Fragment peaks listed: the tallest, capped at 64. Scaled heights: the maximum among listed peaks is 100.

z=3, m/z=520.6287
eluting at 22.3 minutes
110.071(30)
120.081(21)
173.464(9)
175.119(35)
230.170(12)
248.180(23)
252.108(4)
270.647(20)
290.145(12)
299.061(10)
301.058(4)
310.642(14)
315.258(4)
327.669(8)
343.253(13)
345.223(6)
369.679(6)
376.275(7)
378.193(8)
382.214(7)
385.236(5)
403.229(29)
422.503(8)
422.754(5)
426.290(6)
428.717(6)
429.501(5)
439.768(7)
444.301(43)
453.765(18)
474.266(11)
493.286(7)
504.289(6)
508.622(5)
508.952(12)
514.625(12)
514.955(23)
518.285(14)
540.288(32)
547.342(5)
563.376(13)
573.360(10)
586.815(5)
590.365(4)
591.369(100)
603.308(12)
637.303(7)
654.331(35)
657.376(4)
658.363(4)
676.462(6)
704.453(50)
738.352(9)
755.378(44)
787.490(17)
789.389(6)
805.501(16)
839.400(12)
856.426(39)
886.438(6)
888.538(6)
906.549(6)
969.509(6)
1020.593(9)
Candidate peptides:
1) [TMT6plex]-ITFLTTNHIDR [99%]
PTMs: a TMT 6/10/11-plex tag on the N-terminus | Chemical formula: C67[13C]4H115N18[15N]O20 | Monoisotopic mass: 1558.8670 Da | Mass error: -1.8 ppm | Intensity explained: 76% | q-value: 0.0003 | Protein: Putative mitochondrial chaperone protein (CTHT_0056430, G0SC96) | Position in protein: 393-403 | Species: Chaetomium thermophilum | Observed mass: 1558.864 Da | Order taken from the database: none
Ion assignments:
- 175.119: y1 +R
- 290.145: y2 +D
- 403.229: y3 +I
- 540.288: y4 +H
- 270.647: y4++
- 654.331: y5 +N
- 327.669: y5++
- 755.378: y6 +T
- 378.193: y6++
- 856.426: y7 +T
- 428.717: y7++
- 969.509: y8 +L
- 343.253: b1 +[TMT6plex]-I
- 444.301: b2 +T
- 591.369: b3 +F
- 704.453: b4 +L
- 805.501: b5 +T
- 906.549: b6 +T
- 1020.593: b7 +N
- 637.303: y5-NH3
- 738.352: y6-NH3
- 369.679: y6-NH3++
- 839.400: y7-NH3
- 426.290: b2-H2O
- 573.360: b3-H2O
- 787.490: b5-H2O
- 888.538: b6-H2O
- 315.258: a1
- 563.376: a3
- 676.462: a4
- 514.625: prec-H2O+++
- 514.955: prec-NH3+++
- 252.108: internal-NH
- 110.071: imm H
- 120.081: imm F
- 230.170: whole tag

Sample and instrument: This sample is of Thermochaetoides thermophila origin. Sample details: strain: CGMCC 3.17990; material: mycelium; medium: CCM medium; time: 3 days growth; temperature: 30, 50 and 55 °C mixed in one TMT set; fraction: 4. Cleavage enzyme: trypsin. The mass spectrometer used was Q Exactive Plus, with HCD as the fragmentation method.